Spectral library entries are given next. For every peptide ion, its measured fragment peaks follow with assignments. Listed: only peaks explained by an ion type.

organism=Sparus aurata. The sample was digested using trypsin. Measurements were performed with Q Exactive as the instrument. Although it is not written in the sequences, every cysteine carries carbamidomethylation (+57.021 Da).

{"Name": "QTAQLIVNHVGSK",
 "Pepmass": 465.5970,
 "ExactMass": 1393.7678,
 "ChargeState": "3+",
 "peaks": [[101.071, 30, "a1+"], [110.071, 45, "imm H"], [129.102, 100, "y1-H2O+"], [130.086, 38, "y1-NH3+"], [147.112, 61, "y1+"], [291.165, 14, "y3+"], [301.149, 12, "b3+"], [351.176, 16, "int(VNH)"], [370.704, 13, "y7++"], [390.233, 15, "y4+"], [411.196, 20, "b4-H2O+"], [524.281, 22, "b5-H2O+"], [525.262, 10, "b5-NH3+"], [527.291, 12, "y5+"], [641.334, 26, "y6+"], [740.401, 32, "y7+"], [853.485, 10, "y8+"]]}
Match confidence: 98%

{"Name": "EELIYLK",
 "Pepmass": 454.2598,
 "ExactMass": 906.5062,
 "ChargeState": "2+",
 "peaks": [[84.045, 13, "imm E-H2O"], [84.081, 7, "imm K-NH3"], [86.097, 100, "imm L/I"], [102.055, 10, "a1+"], [129.102, 11, "y1-H2O+"], [130.086, 10, "y1-NH3+"], [136.075, 8, "imm Y"], [147.112, 26, "y1+"], [199.179, 6, "int(LI-CO)"], [227.174, 5, "int(LI)"], [231.096, 6, "a2+"], [241.081, 6, "b2-H2O+"], [242.185, 2, "y2-H2O+"], [249.158, 8, "int(IY-CO)"], [259.091, 3, "b2+"], [260.196, 14, "y2+"], [277.153, 6, "int(IY)"], [354.164, 4, "b3-H2O+"], [390.236, 4, "int(LIY)"], [423.258, 18, "y3+"], [536.342, 8, "y4+"], [649.424, 5, "y5+"]]}
Match confidence: 99%

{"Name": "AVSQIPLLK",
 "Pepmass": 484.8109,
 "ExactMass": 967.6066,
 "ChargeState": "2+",
 "peaks": [[70.066, 25, "imm P"], [72.081, 100, "imm V"], [84.045, 8, "imm Q-NH3"], [84.081, 19, "imm K-NH3"], [86.097, 75, "imm L/I"], [101.071, 4, "imm Q"], [129.102, 20, "y1-H2O+"], [130.086, 12, "y1-NH3+"], [143.117, 84, "a2+"], [147.112, 17, "y1+"], [159.112, 13, "int(VS-CO)"], [169.096, 2, "int(VS-H2O)"], [171.112, 29, "b2+"], [183.148, 3, "int(IP-CO)"], [187.107, 4, "int(VS)"], [211.143, 8, "int(IP)"], [216.097, 17, "int(SQ)"], [260.196, 7, "y2+"], [324.227, 5, "int(IPL)"], [329.180, 4, "int(SQI)"], [470.332, 29, "y4+"], [583.415, 7, "y5+"], [798.505, 14, "y7+"]]}
Match confidence: 99%